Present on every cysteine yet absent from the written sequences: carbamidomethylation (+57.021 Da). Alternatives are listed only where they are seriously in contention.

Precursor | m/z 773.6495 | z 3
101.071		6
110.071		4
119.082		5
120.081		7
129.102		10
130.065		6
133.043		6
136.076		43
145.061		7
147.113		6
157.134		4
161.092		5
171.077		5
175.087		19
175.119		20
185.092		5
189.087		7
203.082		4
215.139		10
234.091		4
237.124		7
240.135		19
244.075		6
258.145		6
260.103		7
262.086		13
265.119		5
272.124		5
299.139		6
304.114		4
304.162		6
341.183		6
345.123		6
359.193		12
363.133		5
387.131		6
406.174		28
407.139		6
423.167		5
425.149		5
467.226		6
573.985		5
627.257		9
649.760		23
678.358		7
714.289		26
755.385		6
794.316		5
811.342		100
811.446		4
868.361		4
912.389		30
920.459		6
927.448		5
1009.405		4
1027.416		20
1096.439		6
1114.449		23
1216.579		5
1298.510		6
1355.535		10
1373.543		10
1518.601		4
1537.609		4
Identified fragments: 175.119: y(1), 304.162: y(2), 467.226: y(3), 627.257: y(4), 714.289: y(5), 811.342: y(6), 406.174: y(6)++, 912.389: y(7), 1027.416: y(8), 1114.449: y(9), 1373.543: y(11), 145.061: b(2), 258.145: b(3), 359.193: b(4), 794.316: y(6)-NH3, 1009.405: y(8)-H2O, 1096.439: y(9)-H2O, 1298.510: y(10)-H2O, 649.760: y(10)-H2O++, 1355.535: y(11)-H2O, 1518.601: y(12)-H2O, 240.135: b(3)-H2O, 341.183: b(4)-H2O, 185.092: int. PS, 215.139: int. IT, 234.091: int. TC-CO, 237.124: int. TY-CO, 244.075: int. TC-H2O, 260.103: int. GW(ox), 262.086: int. TC, 265.119: int. TY, 304.114: int. SDT, 345.123: int. PSC, 363.133: int. TCT, 407.139: int. CTY-H2O, 423.167: int. YGW(ox), 425.149: int. CTY, 133.043: immonium C(cam), 136.076: immonium Y
Likeliest peptide: GSITCTYYGW(ox)SDTPSCYER
Probability: 0.75
Measured neutral mass: 2317.927 Da

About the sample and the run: Sample source (organism): Mus musculus. Experimental condition: material: blood plasma. Digestion of the proteins employed trypsin. Ion dissociation was performed by HCD.